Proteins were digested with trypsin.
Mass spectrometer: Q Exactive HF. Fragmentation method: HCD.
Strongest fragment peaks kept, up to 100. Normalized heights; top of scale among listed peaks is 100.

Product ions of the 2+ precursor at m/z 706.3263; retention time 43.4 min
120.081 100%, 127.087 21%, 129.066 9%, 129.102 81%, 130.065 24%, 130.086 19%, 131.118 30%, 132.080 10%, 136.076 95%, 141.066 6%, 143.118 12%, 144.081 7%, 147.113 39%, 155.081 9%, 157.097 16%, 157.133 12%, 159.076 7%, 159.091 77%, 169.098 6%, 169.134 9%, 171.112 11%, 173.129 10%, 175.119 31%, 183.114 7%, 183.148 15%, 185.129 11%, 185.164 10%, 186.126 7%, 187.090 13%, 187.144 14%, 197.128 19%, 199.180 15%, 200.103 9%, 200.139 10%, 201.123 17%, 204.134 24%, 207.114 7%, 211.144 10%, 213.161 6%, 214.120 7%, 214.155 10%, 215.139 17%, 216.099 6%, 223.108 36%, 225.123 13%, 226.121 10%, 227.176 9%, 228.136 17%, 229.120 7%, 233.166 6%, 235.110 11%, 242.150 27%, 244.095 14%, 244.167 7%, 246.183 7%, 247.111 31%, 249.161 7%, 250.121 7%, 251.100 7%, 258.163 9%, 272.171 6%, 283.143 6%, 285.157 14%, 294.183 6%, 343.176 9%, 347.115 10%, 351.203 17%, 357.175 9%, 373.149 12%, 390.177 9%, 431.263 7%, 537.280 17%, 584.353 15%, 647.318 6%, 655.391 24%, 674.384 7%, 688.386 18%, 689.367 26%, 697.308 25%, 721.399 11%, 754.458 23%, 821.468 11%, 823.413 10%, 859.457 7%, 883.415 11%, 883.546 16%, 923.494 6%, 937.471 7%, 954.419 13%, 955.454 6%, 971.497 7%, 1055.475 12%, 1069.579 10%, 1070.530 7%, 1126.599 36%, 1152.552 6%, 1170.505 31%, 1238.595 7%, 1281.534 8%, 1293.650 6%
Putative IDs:
1. IQDTAWC[Carbamidomethyl]WFGK, 50%
2. LQDTAWC[Carbamidomethyl]WFGK, 50%
Ions assigned, taking the likeliest candidate: 147.113 y1, 204.134 y2, 351.203 y3, 537.280 y4, 697.308 y5, 954.419 y7, 1055.475 y8, 1170.505 y9, 242.150 b2, 357.175 b3, 129.102 y1-H2O, 130.086 y1-NH3, 1281.534 y10-NH3, 225.123 b2-NH3, 214.155 a2, 120.081 immonium F, 159.091 immonium W